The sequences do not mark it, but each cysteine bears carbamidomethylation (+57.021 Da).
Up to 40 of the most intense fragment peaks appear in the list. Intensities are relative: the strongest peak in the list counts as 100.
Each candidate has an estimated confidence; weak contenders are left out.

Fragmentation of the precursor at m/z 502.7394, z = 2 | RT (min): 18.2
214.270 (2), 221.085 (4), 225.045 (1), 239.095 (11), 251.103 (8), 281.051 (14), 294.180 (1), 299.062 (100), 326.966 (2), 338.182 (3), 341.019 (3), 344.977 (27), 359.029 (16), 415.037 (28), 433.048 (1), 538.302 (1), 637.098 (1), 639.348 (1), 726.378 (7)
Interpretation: DYSTK[Lactyl]YR - 40%
Precursor neutral mass: 1003.464 Da
Identified fragments:
214.270 2 none
221.085 4 none
225.045 1 none
239.095 11 none
251.103 8 a(2)+
281.051 14 none
294.180 1 none
299.062 100 none
326.966 2 none
338.182 3 y(2)+
341.019 3 none
344.977 27 none
359.029 16 none
415.037 28 none
433.048 1 none
538.302 1 y(3)+
637.098 1 none
639.348 1 y(4)+
726.378 7 y(5)+

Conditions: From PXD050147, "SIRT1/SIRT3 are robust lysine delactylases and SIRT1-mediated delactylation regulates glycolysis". Sample: Homo sapiens. Recorded for this sample: strain: HepG2; material: cells; health: hepatoblastoma; genotype: SIRT1 knockout; extract: lysine lactylation peptide enrichment (pan anti-Kla). Peptides were generated by digestion with trypsin. The mass spectrometer used was Q Exactive HF, with HCD as the fragmentation method.